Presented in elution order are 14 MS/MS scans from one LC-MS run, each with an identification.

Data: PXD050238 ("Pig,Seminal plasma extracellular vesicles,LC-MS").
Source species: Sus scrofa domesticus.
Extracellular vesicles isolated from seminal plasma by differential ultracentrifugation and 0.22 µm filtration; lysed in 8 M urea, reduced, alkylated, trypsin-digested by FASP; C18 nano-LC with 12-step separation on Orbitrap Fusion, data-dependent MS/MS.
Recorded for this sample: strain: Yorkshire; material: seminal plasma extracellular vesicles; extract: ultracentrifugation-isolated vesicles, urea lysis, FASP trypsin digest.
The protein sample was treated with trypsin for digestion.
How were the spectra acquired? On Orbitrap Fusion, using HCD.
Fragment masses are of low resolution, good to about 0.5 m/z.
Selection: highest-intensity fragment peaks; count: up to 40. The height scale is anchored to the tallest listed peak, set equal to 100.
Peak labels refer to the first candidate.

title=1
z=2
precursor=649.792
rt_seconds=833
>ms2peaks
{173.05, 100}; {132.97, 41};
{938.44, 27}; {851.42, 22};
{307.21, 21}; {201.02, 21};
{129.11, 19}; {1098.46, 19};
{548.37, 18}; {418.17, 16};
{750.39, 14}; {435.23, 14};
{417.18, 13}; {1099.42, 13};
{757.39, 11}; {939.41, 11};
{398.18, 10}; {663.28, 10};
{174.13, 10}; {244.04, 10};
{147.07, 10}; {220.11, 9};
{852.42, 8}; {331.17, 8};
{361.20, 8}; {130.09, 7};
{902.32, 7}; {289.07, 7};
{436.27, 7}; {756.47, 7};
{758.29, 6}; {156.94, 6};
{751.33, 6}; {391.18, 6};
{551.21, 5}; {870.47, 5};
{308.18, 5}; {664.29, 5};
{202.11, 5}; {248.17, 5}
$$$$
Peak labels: y1-H2O (129.11) | y1 (147.07) | a2 (173.05) | b2 (201.02) | y2-H2O (289.07) | y2 (307.21) | b3 (361.20) | y3-H2O (417.18) | y3-NH3 (418.17) | y3 (435.23) | y4 (548.37) | y5 (663.28) | y5+i (664.29) | y6 (750.39) | b7 (751.33) | y7 (851.42) | y7+i (852.42) | y8 (938.44) | y8+i (939.41) | y9 (1098.46) | y9+i (1099.42)
Putative peptide: SIC(cam)STSN(deam)IQC(cam)K, secure, 99%
Calculated mass: 1297.5642 Da
Order not shown by the fragments: S1-I2

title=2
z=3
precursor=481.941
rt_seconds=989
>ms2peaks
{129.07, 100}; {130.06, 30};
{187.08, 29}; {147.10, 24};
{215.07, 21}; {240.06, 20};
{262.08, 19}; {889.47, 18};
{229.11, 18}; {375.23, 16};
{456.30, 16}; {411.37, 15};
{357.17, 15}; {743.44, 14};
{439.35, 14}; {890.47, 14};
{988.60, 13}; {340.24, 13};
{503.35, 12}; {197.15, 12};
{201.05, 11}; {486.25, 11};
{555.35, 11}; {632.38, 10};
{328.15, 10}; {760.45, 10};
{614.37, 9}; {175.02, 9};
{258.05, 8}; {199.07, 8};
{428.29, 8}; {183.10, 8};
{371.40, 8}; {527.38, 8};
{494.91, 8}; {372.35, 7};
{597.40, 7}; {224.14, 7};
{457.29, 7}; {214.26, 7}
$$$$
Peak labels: y1-H2O (129.07) | y1 (147.10) | a2 (214.26) | b2-H2O (224.14) | y2 (262.08) | b3-NH3 (340.24) | y3 (375.23) | a4 (428.29) | y11^3 or b4-NH3 (439.35) | b4 (456.30) | y8^2 (494.91) | y4 (503.35) | a5 (527.38) | b5 (555.35) | y5-H2O (614.37) | y5 (632.38) | y6-NH3 (743.44) | y6 (760.45) | y7 (889.47) | y8 (988.60)
Putative peptide: KLN(deam)VVEQEKIDK, secure, 98%
Calculated mass: 1442.7981 Da
Order not shown by the fragments: K1-V4

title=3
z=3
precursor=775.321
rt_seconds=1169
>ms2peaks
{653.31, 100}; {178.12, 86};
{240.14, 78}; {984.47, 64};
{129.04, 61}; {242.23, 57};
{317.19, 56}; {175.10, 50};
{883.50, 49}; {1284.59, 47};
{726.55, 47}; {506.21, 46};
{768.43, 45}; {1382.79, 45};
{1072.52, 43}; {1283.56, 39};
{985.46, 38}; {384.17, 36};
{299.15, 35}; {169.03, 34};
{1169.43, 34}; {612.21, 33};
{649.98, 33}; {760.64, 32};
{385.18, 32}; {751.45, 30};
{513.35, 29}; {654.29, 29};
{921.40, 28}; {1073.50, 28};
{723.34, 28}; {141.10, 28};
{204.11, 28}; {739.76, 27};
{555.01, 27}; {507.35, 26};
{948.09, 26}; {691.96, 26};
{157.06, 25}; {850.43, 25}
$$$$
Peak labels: y1-H2O (157.06) | y1 (175.10) | b4-H2O (299.15) | b4 (317.19) | y4 (506.21) | y5 (653.31) | y5+i (654.29) | y12^2 (691.96) | y13^2 (760.64) | y6 (768.43) | y7 (883.50) | y16^2 (948.09) | y8 (984.47) | y8+i (985.46) | y10 (1169.43) | y11 (1283.56) | y12 (1382.79)
Putative peptide: GGSDLC(cam)SQHVNGQTDN(deam)FGNC(cam)R, probable, 90% or GGSDLC(cam)SQHVNGQTDNFGN(deam)C(cam)R, outside chance, 5%
The fragments leave the site open.
Calculated mass: 2322.9342 Da
Order not shown by the fragments: G1-D4, C6-Q8, G12-Q13, G18-C20

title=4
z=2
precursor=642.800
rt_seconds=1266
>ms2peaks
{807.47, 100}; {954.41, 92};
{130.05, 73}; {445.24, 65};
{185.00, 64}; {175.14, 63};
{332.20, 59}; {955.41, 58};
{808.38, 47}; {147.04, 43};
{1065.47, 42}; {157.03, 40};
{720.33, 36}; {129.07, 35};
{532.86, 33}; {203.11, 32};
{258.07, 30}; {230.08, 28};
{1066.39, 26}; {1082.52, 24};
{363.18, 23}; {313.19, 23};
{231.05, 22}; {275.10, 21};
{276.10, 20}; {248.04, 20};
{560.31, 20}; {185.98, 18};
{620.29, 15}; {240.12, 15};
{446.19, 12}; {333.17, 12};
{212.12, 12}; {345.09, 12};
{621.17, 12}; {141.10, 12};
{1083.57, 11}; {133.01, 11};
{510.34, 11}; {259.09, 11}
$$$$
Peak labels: y1-H2O (129.07) | y1-NH3 (130.05) | y1 (147.04) | a2 (175.14) | b2-H2O (185.00) | b2 (203.11) | y2 (275.10) | b3-H2O (313.19) | y3 (332.20) | y4 (445.24) | y4+i (446.19) | y5 (560.31) | y6 (720.33) | y7 (807.47) | y7+i (808.38) | y8 (954.41) | y8+i (955.41) | y9-NH3 (1065.47) | y9-NH3+i (1066.39) | y9 (1082.52) | y9+i (1083.57)
Putative peptide: TTQFSC(cam)N(deam)LGQK, probable, 85% or TTQFSC(cam)NLGQ(deam)K, outside chance, 10%
The fragments leave the site open.
Calculated mass: 1283.5816 Da
Order not shown by the fragments: none

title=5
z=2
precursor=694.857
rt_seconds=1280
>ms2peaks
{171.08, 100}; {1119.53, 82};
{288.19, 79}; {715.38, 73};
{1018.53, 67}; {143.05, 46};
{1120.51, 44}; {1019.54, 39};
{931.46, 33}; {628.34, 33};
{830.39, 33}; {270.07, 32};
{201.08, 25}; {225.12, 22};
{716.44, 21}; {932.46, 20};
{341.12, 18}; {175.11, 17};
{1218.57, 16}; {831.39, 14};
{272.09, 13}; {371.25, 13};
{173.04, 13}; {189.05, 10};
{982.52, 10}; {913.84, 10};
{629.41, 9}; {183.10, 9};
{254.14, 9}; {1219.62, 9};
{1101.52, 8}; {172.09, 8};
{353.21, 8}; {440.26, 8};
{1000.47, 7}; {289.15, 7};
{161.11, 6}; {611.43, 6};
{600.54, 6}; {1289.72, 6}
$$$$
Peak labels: a2 (143.05) | b2 (171.08) | y1 (175.11) | b3 (270.07) | y2 (288.19) | b4-H2O (353.21) | b4 (371.25) | b5-H2O (440.26) | y5-NH3 (611.43) | y5 (628.34) | y5+i (629.41) | y6 (715.38) | y6+i (716.44) | y7 (830.39) | y7+i (831.39) | y8 (931.46) | y8+i (932.46) | y9-H2O (1000.47) | y9 (1018.53) | y9+i (1019.54) | b11 (1101.52) | y10 (1119.53) | y10+i (1120.51) | y11 (1218.57) | y11+i (1219.62) | y12 (1289.72)
Putative peptide: VAVTSTDSPQN(deam)LR, probable, 95%
Calculated mass: 1387.6943 Da
Order not shown by the fragments: P9-N11

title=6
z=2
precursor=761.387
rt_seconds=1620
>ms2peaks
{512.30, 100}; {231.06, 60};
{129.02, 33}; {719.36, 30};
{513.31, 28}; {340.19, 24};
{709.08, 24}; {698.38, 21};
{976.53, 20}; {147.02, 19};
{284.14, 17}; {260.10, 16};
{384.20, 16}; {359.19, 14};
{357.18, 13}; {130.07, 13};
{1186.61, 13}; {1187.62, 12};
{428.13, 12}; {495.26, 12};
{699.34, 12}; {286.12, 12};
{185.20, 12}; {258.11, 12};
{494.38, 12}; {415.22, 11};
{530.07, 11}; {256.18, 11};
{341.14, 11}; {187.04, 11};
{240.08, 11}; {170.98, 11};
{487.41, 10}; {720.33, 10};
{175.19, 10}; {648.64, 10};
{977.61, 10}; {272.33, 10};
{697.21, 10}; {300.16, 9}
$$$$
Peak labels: y1-H2O (129.02) | y1 (147.02) | b2 (187.04) | b3-H2O (256.18) | y3-H2O (300.16) | b4-H2O (357.18) | y4 (415.22) | b5-H2O (428.13) | y5-H2O (494.38) | y5-NH3 (495.26) | y5 (512.30) | y5+i (513.31) | y9 (976.53) | y9+i (977.61)
Putative peptide: GESTAVLSTYPPNGK picked at isotope +1, probable, 90%
Calculated mass: 1519.7518 Da
Order not shown by the fragments: G1-E2, S3-V6, L7-Y10, P12-G14

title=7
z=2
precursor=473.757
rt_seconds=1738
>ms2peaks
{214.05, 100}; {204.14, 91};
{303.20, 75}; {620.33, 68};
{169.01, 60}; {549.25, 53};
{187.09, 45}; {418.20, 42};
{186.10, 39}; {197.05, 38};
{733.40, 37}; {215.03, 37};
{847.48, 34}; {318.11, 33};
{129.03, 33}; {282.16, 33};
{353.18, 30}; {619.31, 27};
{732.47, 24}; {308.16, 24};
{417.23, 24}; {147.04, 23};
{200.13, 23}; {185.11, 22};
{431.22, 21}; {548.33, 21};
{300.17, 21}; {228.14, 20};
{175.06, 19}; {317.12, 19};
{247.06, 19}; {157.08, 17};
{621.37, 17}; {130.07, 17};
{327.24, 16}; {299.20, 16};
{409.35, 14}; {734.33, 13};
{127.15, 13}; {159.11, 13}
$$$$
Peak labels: y1-H2O (129.03) | y1 (147.04) | a2 (186.10) | b2-NH3 (197.05) | y2 (204.14) | b2 (214.05) | a3 (299.20) | y3 (303.20) | b3 (327.24) | y4 (418.20) | y5 (549.25) | y6 (620.33) | y6+i (621.37) | y7 (733.40) | y7+i (734.33) | y8 (847.48)
Putative peptide: VNLAMN(deam)VGK, secure, 98%
Calculated mass: 945.4954 Da
Order not shown by the fragments: none

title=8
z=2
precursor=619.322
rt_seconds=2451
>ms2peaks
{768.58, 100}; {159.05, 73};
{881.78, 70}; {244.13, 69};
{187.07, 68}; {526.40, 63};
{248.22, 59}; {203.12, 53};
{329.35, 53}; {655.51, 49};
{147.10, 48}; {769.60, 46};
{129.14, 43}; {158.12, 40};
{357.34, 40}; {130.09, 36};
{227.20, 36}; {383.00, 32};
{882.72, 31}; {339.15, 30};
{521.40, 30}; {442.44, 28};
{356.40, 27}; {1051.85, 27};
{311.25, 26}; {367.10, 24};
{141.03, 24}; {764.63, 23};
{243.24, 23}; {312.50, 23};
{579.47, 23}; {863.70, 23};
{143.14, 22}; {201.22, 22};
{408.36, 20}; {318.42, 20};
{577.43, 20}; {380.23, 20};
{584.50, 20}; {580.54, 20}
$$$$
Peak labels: y1-H2O (129.14) | y1 (147.10) | a2 (159.05) | b2 (187.07) | b3 (244.13) | y2 (248.22) | a4 (329.35) | b4 (357.34) | a5 (442.44) | y4 (526.40) | y5 (655.51) | y6 (768.58) | y6+i (769.60) | y7-H2O (863.70) | y7 (881.78) | y7+i (882.72) | y9 (1051.85)
Putative peptide: GEGLILEYN(deam)TK, secure, 98%
Calculated mass: 1236.6238 Da
Order not shown by the fragments: G1-E2, Y8-N9

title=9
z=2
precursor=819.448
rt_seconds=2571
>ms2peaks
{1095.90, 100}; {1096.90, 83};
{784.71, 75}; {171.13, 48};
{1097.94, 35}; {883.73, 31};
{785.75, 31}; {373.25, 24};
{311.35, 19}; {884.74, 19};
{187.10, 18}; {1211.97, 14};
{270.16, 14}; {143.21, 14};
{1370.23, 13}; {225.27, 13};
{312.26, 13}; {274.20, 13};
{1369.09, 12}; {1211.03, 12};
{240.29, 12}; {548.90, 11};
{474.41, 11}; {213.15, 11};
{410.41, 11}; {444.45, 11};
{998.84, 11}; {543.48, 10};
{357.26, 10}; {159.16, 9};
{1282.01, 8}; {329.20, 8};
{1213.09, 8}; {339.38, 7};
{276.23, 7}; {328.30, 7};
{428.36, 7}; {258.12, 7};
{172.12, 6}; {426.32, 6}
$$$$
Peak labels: a2 (143.21) | b2 (171.13) | y2-H2O (258.12) | b3 (270.16) | y2 (276.23) | b4-H2O (339.38) | b4 (357.26) | b5-H2O (410.41) | b5 (428.36) | y4 (474.41) | b6 (543.48) | y7 (784.71) | y7+i (785.75) | y8 (883.73) | y8+i (884.74) | y9 (998.84) | y10 (1095.90) | y10+i (1096.90) | y11 (1211.03) | y12 (1282.01) | y13 (1369.09)
Putative peptide: VAVSADPN(deam)VPNVVVTR, probable, 90% or VAVSADPNVPN(deam)VVVTR, outside chance, 5%
The fragments leave the site open.
Calculated mass: 1636.8784 Da
Order not shown by the fragments: V1-A2, P10-V12, T15-R16

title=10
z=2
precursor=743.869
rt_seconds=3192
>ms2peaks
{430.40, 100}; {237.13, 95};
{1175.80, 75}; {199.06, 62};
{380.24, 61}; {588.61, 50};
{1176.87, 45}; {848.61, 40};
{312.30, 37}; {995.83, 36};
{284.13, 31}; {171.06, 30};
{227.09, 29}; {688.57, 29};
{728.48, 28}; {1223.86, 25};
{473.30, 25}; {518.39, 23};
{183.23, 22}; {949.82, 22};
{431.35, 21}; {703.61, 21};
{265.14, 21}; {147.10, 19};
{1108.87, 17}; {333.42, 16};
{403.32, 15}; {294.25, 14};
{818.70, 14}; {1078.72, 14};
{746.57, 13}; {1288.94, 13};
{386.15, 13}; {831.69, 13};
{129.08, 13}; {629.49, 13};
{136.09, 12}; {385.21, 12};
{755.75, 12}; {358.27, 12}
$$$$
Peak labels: y1 (147.10) | a2 (171.06) | b2 (199.06) | a3 (284.13) | b3-H2O (294.25) | b3 (312.30) | y2 (333.42) | y3 (430.40) | y3+i (431.35) | y10^2 (588.61) | y6 (703.61) | y7 (818.70) | y8 (949.82) | y9 (1078.72) | y10 (1175.80) | y10+i (1176.87) | y11 (1288.94)
Putative peptide: TPLPEMN(deam)SSVPWK, secure, 98%
Calculated mass: 1485.7174 Da
Order not shown by the fragments: T1-P2, S8-V10

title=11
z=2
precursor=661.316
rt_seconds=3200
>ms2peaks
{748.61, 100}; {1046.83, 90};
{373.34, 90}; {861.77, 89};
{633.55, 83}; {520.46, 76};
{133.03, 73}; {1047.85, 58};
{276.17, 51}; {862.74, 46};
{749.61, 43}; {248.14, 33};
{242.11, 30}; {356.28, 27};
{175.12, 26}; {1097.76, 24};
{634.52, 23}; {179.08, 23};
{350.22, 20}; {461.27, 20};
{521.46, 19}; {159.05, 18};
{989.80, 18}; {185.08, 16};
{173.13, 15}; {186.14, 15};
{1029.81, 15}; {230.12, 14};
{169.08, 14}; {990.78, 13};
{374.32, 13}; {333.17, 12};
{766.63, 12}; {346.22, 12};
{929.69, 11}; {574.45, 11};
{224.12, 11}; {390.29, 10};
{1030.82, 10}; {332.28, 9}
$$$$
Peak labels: y1 (175.12) | a2 (248.14) | b2 or y2 (276.17) | b3 (333.17) | y3-NH3 (356.28) | y3 (373.34) | y3+i (374.32) | b4 (461.27) | y4 (520.46) | y4+i (521.46) | b5 (574.45) | y5 (633.55) | y5+i (634.52) | y6 (748.61) | y6+i (749.61) | y7 (861.77) | y7+i (862.74) | y8 (989.80) | y8+i (990.78) | y9 (1046.83) | y9+i (1047.85)
Putative peptide: N(deam)C(cam)GQLDIFPTR, probable, 90% or NC(cam)GQ(deam)LDIFPTR, outside chance, 10%
The fragments leave the site open.
Calculated mass: 1320.6132 Da
Order not shown by the fragments: N1-C2, P9-T10

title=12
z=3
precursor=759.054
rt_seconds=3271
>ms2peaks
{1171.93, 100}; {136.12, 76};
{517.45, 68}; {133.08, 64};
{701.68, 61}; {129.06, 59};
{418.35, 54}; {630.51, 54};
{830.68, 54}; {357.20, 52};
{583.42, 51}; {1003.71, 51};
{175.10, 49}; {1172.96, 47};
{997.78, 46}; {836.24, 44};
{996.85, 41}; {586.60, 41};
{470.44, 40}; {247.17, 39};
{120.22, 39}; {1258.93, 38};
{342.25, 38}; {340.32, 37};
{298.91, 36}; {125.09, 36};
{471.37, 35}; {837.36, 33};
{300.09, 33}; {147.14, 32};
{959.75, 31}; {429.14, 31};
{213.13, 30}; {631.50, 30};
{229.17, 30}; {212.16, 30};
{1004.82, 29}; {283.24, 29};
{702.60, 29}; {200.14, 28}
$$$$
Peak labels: imm(Y) (136.12) | y1 (175.10) | b2-NH3 (212.16) | b2 (229.17) | b5-H2O^2 (283.24) | b3 (357.20) | y4 (418.35) | b4 (470.44) | y5 (517.45) | b5 (583.42) | y11^2 (586.60) | y6 (630.51) | y6+i (631.50) | y7 (701.68) | y7+i (702.60) | y8 (830.68) | y9 or y18^2 (959.75) | y11 (1171.93) | y11+i (1172.96) | y12 (1258.93)
Putative peptide: NNQLLYQAASPDEEALVTAAR picked at isotope +1, secure, 99%
Calculated mass: 2273.1288 Da
Order not shown by the fragments: Y6-A9, P11-E13, T18-A20

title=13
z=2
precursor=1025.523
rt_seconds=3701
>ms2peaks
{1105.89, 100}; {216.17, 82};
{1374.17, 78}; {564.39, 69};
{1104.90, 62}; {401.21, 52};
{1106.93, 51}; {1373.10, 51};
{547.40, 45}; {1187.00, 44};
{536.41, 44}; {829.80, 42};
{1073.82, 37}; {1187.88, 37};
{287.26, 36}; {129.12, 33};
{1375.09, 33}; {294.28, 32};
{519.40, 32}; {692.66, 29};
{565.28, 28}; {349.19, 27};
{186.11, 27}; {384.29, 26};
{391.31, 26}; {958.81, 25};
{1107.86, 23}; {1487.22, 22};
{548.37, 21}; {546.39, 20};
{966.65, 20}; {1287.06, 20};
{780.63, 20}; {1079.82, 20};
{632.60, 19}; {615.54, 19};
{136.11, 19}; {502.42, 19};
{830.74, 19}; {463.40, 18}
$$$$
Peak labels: y1-H2O (129.12) | imm(Y) (136.11) | b2 (216.17) | b3 (287.26) | y2 (294.28) | b4-NH3 (384.29) | b4 (401.21) | y4 (536.41) | b5-H2O (546.39) | b5-NH3 (547.40) | b5-NH3+i (548.37) | b5 (564.39) | b5+i (565.28) | y6 (692.66) | y7 (829.80) | y7+i (830.74) | y8 (958.81) | y9 (1073.82) | y10 (1187.00) | y10+i (1187.88) | y12 (1373.10)
Putative peptide: TNANYISVLDEHGVEIFK picked at isotope +1, secure, 99%
Calculated mass: 2048.0215 Da
Order not shown by the fragments: T1-N2, S7-V8, G13-V14, E15-I16, F17-K18

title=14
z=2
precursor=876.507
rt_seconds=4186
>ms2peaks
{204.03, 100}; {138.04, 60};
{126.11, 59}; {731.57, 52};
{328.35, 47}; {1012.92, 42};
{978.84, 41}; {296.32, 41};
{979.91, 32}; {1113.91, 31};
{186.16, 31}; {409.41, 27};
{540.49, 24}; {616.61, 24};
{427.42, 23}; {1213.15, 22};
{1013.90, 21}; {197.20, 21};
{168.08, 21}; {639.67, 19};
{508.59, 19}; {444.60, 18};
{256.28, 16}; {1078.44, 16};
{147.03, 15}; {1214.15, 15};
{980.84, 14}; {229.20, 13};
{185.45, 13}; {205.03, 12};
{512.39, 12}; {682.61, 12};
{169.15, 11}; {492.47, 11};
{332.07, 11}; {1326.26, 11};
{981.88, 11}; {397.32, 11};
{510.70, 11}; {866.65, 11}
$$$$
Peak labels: b2 (229.20) | b3 (328.35) | b4-H2O (409.41) | b4 (427.42) | y4 (444.60) | a5 (512.39) | b5 (540.49) | y6 (616.61) | b6 (639.67) | y7 (731.57) | y10 (1012.92) | y10+i (1013.90) | y11 (1113.91) | y12 (1213.15) | y12+i (1214.15)
Putative peptide: MPVVLVTPLAN(deam)GDLALK, secure, 98%
Calculated mass: 1750.9903 Da
Order not shown by the fragments: M1-P2, P8-A10, G12-D13, L14-K17